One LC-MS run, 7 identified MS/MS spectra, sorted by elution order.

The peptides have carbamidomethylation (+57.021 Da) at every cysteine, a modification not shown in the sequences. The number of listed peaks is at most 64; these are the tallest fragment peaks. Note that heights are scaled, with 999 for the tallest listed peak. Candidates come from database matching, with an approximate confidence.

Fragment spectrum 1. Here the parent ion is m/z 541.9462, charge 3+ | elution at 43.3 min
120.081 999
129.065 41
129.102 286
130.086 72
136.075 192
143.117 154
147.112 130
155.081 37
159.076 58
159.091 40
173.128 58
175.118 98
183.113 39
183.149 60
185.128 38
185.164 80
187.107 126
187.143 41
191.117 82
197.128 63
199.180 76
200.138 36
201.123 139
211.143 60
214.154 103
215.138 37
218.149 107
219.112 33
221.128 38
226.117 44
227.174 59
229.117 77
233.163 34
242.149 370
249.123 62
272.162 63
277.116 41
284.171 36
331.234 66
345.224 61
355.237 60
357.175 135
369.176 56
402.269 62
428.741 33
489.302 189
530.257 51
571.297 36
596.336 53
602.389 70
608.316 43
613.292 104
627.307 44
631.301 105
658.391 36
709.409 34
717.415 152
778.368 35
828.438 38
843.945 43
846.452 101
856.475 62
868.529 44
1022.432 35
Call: NKGTETFEDISALAK, 99%
Ion assignments: {"y(1)": 147.112, "y(2)": 218.149, "y(3)": 331.234, "y(4)": 402.269, "y(5)": 489.302, "y(6)": 602.389, "y(7)": 717.415, "y(8)": 846.452, "b(5)": 530.257, "b(6)": 631.301, "b(7)": 778.368, "b(9)": 1022.432, "y(1)-18": 129.102, "y(1)-17": 130.086, "y(2)-18": 200.138, "y(2)-17": 201.123, "y(8)-18": 828.438, "b(2)-17": 226.117, "b(6)-18": 613.292, "internal-GT": 159.076, "internal-AL": 185.128, "internal-TF-28": 221.128, "internal-DI": 229.117, "internal-TF": 249.123, "internal-FE": 277.116, "Imm-F": 120.081}

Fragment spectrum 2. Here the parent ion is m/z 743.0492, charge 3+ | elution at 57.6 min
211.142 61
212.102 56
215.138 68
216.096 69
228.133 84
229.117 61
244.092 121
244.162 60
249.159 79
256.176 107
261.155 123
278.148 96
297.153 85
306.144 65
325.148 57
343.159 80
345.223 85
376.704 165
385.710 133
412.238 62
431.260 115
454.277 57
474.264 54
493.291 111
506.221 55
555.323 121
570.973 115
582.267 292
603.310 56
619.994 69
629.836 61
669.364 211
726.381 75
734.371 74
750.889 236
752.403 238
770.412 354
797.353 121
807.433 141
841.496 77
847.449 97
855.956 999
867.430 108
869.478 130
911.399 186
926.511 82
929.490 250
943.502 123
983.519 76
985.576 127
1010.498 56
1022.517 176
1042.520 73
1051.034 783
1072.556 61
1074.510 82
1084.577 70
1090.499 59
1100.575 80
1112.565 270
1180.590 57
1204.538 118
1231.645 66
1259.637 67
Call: EGGVASENGLLQEGDQLVAVNK, 90%
Ion assignments: {"y(2)": 261.155, "y(4)": 431.260, "y(10)": 1072.556, "b(3)": 244.092, "b(4)": 343.159, "y(8)-17": 869.478, "y(19)-18^2": 983.519, "b(4)-18": 325.148, "a(3)": 216.096}

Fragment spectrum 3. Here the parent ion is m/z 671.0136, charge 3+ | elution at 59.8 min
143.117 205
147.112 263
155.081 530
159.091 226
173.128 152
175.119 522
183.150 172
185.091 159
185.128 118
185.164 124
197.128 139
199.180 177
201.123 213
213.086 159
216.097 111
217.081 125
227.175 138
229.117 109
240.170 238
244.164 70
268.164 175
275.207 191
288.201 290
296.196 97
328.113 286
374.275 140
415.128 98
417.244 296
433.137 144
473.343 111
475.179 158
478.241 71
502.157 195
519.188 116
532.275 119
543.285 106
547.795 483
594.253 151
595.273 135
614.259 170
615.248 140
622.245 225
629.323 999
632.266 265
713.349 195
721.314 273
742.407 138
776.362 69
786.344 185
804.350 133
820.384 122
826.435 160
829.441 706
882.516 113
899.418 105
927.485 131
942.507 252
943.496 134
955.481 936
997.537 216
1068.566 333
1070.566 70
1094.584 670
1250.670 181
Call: QSSM[+15.9949]SIPGIPDDFFVVKK, 99%
Ion assignments: {"y(1)": 147.112, "y(2)": 275.207, "y(3)": 374.275, "y(4)": 473.343, "y(8)": 997.537, "y(9)": 1094.584, "y(9)^2": 547.795, "b(2)": 216.097, "b(8)": 804.350, "b(4)-17": 433.137, "b(5)-18": 519.188, "b(6)-18": 632.266, "b(8)-18": 786.344, "b(9)-18": 899.418, "a(8)": 776.362, "internal-IPG": 268.164, "internal-PDD": 328.113, "internal-PDDF": 475.179, "internal-PGIPDD": 595.273, "internal-PDDFF": 622.245, "internal-PDDFFV": 721.314}

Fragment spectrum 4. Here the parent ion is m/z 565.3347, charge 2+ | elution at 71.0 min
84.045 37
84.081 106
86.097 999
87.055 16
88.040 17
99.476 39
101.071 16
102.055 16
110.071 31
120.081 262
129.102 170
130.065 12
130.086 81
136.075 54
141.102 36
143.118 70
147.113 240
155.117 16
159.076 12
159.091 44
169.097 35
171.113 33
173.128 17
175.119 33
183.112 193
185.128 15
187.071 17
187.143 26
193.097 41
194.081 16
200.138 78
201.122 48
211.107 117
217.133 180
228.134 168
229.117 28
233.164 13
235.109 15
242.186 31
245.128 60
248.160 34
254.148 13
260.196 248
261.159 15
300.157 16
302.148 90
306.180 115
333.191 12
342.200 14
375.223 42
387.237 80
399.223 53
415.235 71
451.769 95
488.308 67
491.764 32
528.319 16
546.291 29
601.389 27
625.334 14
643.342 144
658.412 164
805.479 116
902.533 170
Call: LNPFGILDIK, 99%
Ion assignments: {"y(1)": 147.113, "y(2)": 260.196, "y(3)": 375.223, "y(4)": 488.308, "y(5)": 601.389, "y(6)": 658.412, "y(7)": 805.479, "y(8)": 902.533, "y(8)^2": 451.769, "b(2)": 228.134, "y(1)-18": 129.102, "y(1)-17": 130.086, "y(2)-18": 242.186, "b(2)-17": 211.107, "b(6)-17": 625.334, "a(2)": 200.138, "internal-GI-28": 143.118, "internal-GI": 171.113, "internal-LD-28": 201.122, "internal-PF-28": 217.133, "internal-LD": 229.117, "internal-PF": 245.128, "internal-PFG": 302.148, "internal-ILD": 342.200, "internal-GILD": 399.223, "internal-PFGI": 415.235, "internal-PFGIL": 528.319, "internal-PFGILD": 643.342, "Imm-K-17": 84.081, "Imm-L/I": 86.097, "Imm-N": 87.055, "Imm-D": 88.040, "Imm-F": 120.081}

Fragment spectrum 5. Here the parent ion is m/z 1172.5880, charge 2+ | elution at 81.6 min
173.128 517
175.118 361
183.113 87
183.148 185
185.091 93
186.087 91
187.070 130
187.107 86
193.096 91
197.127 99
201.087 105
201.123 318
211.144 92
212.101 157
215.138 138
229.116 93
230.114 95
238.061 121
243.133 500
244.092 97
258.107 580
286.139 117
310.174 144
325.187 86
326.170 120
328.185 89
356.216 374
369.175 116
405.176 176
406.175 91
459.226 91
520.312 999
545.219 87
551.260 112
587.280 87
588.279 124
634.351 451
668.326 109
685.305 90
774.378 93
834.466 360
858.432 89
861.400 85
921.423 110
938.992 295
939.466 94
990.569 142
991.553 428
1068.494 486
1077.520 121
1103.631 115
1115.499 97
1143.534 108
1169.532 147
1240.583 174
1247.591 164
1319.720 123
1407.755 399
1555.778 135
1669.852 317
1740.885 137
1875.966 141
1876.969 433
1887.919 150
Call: TVGEAFADFSSELGVTVNPLYK, 90%
Ion assignments: {"y(2)": 310.174, "y(4)": 520.312, "y(5)": 634.351, "y(7)": 834.466, "y(9)": 990.569, "y(10)": 1103.631, "y(12)": 1319.720, "b(2)": 201.123, "b(2)-18": 183.113, "b(4)-18": 369.175, "b(6)-18": 587.280, "a(2)": 173.128, "internal-GEA": 258.107, "internal-VGE": 286.139, "internal-NPL": 325.187, "internal-GEAF": 405.176}

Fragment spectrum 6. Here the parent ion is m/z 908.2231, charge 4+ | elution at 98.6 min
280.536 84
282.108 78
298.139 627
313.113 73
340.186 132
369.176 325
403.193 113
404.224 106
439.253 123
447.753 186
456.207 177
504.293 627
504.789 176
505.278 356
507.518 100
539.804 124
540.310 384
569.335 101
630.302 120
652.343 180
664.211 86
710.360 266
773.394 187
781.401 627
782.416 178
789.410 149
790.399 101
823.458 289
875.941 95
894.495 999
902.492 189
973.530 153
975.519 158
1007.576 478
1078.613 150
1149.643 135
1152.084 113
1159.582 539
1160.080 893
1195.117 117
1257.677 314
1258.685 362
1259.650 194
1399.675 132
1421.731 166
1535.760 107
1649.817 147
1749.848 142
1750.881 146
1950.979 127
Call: APLEVAEALLAAYPEAASITNNYGNLALHFTAWK, 90%
Ion assignments: {"y(3)": 404.224, "y(4)": 505.278, "y(5)": 652.343, "y(6)": 789.410, "y(7)": 902.492, "y(8)": 973.530, "y(11)": 1257.677, "y(15)": 1749.848, "y(21)^2": 1159.582, "y(21)^3": 773.394, "b(7)": 710.360, "b(8)": 781.401, "b(9)": 894.495, "b(10)": 1007.576, "b(11)": 1078.613, "b(12)": 1149.643, "internal-PEA": 298.139, "internal-PLE": 340.186, "internal-PEAA": 369.176, "internal-PLEV": 439.253, "internal-PEAAS": 456.207, "y(21)^2+i": 1160.080, "y(11)+i": 1258.685}

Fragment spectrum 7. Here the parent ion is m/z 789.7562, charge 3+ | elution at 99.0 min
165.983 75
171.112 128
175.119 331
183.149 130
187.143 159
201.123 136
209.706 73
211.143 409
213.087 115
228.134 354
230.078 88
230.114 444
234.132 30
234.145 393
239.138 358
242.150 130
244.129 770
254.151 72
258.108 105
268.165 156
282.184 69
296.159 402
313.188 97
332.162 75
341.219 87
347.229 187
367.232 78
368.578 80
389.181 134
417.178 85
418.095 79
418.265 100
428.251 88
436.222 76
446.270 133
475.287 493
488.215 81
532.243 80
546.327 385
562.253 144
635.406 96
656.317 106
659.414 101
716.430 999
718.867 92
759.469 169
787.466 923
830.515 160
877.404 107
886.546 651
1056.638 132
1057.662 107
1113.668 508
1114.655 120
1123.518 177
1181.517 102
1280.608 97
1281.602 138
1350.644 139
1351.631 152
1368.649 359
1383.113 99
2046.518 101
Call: QTGFASLGDYTLGGIVAGLAGALSK, 99%
Ion assignments: {"y(2)": 234.145, "y(3)": 347.229, "y(4)": 418.265, "y(5)": 475.287, "y(6)": 546.327, "y(7)": 659.414, "y(8)": 716.430, "y(9)": 787.466, "y(10)": 886.546, "y(12)": 1056.638, "y(13)": 1113.668, "b(2)": 230.114, "b(9)": 877.404, "b(14)": 1368.649, "y(4)-17^2": 201.123, "b(2)-17": 213.087, "b(4)-17": 417.178, "b(5)-17": 488.215, "b(11)-18": 1123.518, "b(14)-18": 1350.644, "b(14)-17": 1351.631, "internal-LG": 171.112, "internal-LGG": 228.134, "internal-AGL": 242.150, "internal-AGLA": 313.188, "internal-LGGI": 341.219}

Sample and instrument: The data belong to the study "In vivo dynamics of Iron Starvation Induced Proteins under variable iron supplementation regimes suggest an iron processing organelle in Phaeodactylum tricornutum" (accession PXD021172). The sample comes from Phaeodactylum tricornutum. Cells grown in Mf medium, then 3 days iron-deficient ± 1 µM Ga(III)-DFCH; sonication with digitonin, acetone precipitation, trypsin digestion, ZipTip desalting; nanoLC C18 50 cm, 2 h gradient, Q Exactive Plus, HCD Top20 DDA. The sample: material: cells. Digestion: trypsin. Spectra from Q Exactive Plus.